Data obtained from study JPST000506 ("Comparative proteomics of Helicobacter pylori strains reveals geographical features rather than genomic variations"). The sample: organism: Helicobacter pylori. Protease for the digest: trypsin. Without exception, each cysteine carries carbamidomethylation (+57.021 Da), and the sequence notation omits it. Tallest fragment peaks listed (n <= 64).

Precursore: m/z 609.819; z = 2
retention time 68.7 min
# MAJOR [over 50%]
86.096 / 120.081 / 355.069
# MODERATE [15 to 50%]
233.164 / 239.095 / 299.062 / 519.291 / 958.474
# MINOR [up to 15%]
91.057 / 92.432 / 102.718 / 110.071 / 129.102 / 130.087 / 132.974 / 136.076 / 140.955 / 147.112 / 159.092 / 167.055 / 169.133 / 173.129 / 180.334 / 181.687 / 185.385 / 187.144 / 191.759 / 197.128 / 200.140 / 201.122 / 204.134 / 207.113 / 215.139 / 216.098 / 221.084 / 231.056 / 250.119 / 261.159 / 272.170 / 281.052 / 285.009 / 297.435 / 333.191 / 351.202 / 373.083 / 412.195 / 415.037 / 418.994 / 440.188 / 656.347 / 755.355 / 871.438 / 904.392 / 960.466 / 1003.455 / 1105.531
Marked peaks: 86.096 = imm L/I, 110.071 = imm H, 120.081 = imm F, 129.102 = y1-18, 130.087 = y1-17, 147.112 = y1, 204.134 = y2, 216.098 = int. GSA, 233.164 = a2, 261.159 = b2, 333.191 = y3-18, 351.202 = y3, 519.291 = y5, 656.347 = y6, 871.438 = y9, 958.474 = y10, 1105.531 = y11
Match: IFSGSAHPAFGK
Estimated confidence: 99%
Alternatives: n/a
Modifications: none
Elemental formula: C57H83N15O15
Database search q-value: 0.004
From protein: Ribose-phosphate pyrophosphokinase (prs, P56184)
Residues: 15-26
Order not shown by the fragments: G4-A6, P8-A9